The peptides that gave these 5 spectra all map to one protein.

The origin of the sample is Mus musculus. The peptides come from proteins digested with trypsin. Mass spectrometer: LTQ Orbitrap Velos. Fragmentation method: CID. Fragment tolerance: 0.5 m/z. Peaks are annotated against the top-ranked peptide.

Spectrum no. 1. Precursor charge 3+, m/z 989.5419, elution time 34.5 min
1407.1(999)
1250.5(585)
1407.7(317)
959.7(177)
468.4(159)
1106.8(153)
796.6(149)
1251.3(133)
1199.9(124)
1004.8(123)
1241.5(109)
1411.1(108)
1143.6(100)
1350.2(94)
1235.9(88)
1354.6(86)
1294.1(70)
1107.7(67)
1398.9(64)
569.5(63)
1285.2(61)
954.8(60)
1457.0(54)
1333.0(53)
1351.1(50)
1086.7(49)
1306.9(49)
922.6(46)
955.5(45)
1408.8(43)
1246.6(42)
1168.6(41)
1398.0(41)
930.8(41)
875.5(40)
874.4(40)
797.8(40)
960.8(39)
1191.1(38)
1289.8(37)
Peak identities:
468.4  y4
569.5  y5
796.6  y7
959.7  y8
1106.8  y9
1235.9  y10
1306.9  y11
1004.8  b9
1199.9  b21^2
1250.5  b22^2
1294.1  b23^2
1350.2  b24^2
1407.1  b25^2
1241.5  b22-H2O^2
1398.0  b25-H2O^2
960.8  y8+i
1107.7  y9+i
Peptide call: LVINK[Label:13C(6)15N(2)]DLAEEGVLEEAEFYNITSLIK[Label:13C(6)15N(2)] (confidence 99%)

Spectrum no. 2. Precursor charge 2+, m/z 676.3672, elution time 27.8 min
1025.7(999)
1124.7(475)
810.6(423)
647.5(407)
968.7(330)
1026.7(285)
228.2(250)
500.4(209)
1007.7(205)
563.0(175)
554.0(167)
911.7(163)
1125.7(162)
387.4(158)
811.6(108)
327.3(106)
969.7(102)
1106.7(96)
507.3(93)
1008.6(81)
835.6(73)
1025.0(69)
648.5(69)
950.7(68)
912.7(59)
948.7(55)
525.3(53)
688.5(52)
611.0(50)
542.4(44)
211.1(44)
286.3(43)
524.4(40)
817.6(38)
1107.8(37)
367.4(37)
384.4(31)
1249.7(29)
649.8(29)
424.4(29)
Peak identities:
286.3  y2
387.4  y3
500.4  y4
647.5  y5
810.6  y6
911.7  y7
968.7  y8
1025.7  y9
1124.7  y10
563.0  y10^2
228.2  b2
327.3  b3
384.4  b4
542.4  b6
950.7  y8-H2O
1007.7  y9-H2O
1106.7  y10-H2O
554.0  y10-H2O^2
611.0  y11-H2O^2
211.1  b2-NH3
367.4  b4-NH3
424.4  b5-NH3
524.4  b6-H2O
525.3  b6-NH3
688.5  b7-NH3
835.6  b8-NH3
948.7  b9-NH3
648.5  y5+i
811.6  y6+i
912.7  y7+i
969.7  y8+i
1026.7  y9+i
1125.7  y10+i
Peptide call: LNVGGTYFLTTR[Label:13C(6)15N(4)] (confidence 99%)

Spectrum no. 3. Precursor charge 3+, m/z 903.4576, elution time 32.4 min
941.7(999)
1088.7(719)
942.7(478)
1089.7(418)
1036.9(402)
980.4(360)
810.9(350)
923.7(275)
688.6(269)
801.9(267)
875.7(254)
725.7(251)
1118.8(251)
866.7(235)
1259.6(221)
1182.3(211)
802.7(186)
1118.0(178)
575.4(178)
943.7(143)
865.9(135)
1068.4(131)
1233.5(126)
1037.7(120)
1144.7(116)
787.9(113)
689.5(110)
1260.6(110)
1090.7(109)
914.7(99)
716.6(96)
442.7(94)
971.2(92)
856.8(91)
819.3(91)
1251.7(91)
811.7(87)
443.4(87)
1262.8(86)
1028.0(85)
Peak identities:
575.4  y4
688.6  y5
941.7  y8
1088.7  y9
1251.7  y10
725.7  y12^2
923.7  y15^2
980.4  y16^2
1036.9  y17^2
1182.3  y20^2
1259.6  b11
810.9  b14^2
1262.8  b22^2
716.6  y12-H2O^2
914.7  y15-H2O^2
971.2  y16-H2O^2
801.9  b14-H2O^2
875.7  b15-H2O^2
1144.7  b10 or y19-H2O^2
689.5  y5+i
942.7  y8+i
1089.7  y9+i
1260.6  b11+i
Peptide call: DETGAYLIDR[Label:13C(6)15N(4)]DPTYFGPVLNYLR[Label:13C(6)15N(4)] (confidence 99%)

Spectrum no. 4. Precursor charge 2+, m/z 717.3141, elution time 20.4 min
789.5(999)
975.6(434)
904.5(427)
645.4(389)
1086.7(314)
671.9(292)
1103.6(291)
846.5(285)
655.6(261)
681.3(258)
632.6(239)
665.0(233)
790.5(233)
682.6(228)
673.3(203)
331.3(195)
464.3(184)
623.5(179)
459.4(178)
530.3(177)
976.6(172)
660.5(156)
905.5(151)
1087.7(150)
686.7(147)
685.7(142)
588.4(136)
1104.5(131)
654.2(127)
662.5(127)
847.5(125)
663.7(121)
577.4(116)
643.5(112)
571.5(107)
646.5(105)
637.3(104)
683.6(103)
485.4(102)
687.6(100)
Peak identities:
464.3  y4
577.4  y5
789.5  y7
904.5  y8
975.6  y9
1103.6  y10
632.6  y11^2
331.3  b2
459.4  b3
530.3  b4
645.4  b5
646.5  b5+i
790.5  y7+i
905.5  y8+i
976.6  y9+i
1104.5  y10+i
Peptide call: [Carbamidomethyl]-LC[Carbamidomethyl]QADPDLDSDK (confidence 85%) / other (confidence 15%)

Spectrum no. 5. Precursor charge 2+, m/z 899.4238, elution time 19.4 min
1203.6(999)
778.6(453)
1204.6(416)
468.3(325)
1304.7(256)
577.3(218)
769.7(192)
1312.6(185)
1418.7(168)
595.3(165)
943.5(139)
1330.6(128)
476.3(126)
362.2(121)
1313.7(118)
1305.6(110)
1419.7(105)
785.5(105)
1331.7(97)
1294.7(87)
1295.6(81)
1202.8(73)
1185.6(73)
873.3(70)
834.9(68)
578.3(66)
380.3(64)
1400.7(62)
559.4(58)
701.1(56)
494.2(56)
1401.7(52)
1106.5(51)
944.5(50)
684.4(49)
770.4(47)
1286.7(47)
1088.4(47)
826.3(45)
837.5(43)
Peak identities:
468.3  y4
684.4  y6
785.5  y7
943.5  y9
1106.5  y10
1203.6  y11
1304.7  y12
1418.7  y13
778.6  y14^2
834.9  y15^2
380.3  b3
494.2  b4
595.3  b5
1330.6  b12
1088.4  y10-H2O
1185.6  y11-H2O
1286.7  y12-H2O
1400.7  y13-H2O
701.1  y13-H2O^2
362.2  b3-H2O
476.3  b4-H2O
577.3  b5-H2O
837.5  b7-H2O
1312.6  b12-H2O
944.5  y9+i
1204.6  y11+i
1305.6  y12+i
1313.7  b12-H2O+i
1331.7  b12+i
1419.7  y13+i
Peptide call: ELHNTPYGTTSEPSEK[Label:13C(6)15N(2)] (confidence 99%)

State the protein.
BTB/POZ domain-containing protein KCTD5 (Kctd5, Q8VC57).

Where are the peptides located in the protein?
LNVGGTYFLTTR (48-59), LCQADPDLDSDK (73-84), DETGAYLIDRDPTYFGPVLNYLR (85-107), LVINKDLAEEGVLEEAEFYNITSLIK (111-136), ELHNTPYGTTSEPSEK (208-223).

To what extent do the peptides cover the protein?
Coverage by residue: 89 of 234 (38%).